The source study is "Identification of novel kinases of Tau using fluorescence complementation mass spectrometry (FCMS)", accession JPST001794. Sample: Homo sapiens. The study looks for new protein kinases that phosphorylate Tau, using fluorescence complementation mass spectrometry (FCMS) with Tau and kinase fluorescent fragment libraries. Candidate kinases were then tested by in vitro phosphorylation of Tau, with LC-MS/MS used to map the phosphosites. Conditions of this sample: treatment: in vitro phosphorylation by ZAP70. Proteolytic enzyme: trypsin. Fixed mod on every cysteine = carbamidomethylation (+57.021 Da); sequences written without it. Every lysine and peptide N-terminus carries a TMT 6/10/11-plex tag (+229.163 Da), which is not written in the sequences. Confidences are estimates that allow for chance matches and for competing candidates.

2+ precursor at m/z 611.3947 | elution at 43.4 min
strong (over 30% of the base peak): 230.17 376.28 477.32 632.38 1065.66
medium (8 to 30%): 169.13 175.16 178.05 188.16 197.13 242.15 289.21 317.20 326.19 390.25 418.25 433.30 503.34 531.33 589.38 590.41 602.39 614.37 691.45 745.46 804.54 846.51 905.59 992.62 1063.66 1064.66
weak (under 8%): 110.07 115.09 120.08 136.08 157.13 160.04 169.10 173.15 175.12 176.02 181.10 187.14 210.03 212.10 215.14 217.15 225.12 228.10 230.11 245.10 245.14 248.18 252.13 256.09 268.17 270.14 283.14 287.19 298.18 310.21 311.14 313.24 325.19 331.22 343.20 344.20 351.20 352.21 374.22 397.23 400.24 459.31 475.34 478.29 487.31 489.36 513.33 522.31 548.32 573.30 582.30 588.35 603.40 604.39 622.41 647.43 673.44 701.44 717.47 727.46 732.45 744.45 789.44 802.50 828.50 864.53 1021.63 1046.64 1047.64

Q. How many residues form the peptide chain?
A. Number of residues: 7.

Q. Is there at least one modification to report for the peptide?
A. The answer is no.

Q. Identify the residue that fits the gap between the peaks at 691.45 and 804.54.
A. A gap of 113.09 fits leucine or isoleucine (L/I), residue mass 113.08.

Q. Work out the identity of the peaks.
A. 187.14 = TL-28 internal | 197.13 = TL-18 internal | 215.14 = TL internal | 230.17 = intact tag | 289.21 = a1 | 317.20 = b1 | 376.28 = y1 | 390.25 = a2 | 400.24 = b2-18 | 418.25 = b2 | 459.31 = y2-18 | 477.32 = y2 | 503.34 = a3 | 513.33 = b3-18 | 531.33 = b3 | 590.41 = y3 | 602.39 = parent-18(2+) | 604.39 = a4 | 614.37 = b4-18 | 632.38 = b4 | 673.44 = y4-18 | 691.45 = y4 | 717.47 = a5 | 727.46 = b5-18 | 745.46 = b5 | 804.54 = y5 | 828.50 = b6-18 | 846.51 = b6 | 905.59 = y6

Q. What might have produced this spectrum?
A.
- STLTLTK (very strong, 99%)

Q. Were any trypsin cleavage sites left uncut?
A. No.

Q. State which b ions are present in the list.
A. b1, b2, b3, b4, b5 and b6.

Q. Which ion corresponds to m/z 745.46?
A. m/z 745.46: b5, the first 5 residues (STLTL), charge 1+.

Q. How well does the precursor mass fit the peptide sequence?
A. theoretical_mz=611.3946; error=+0.2 ppm.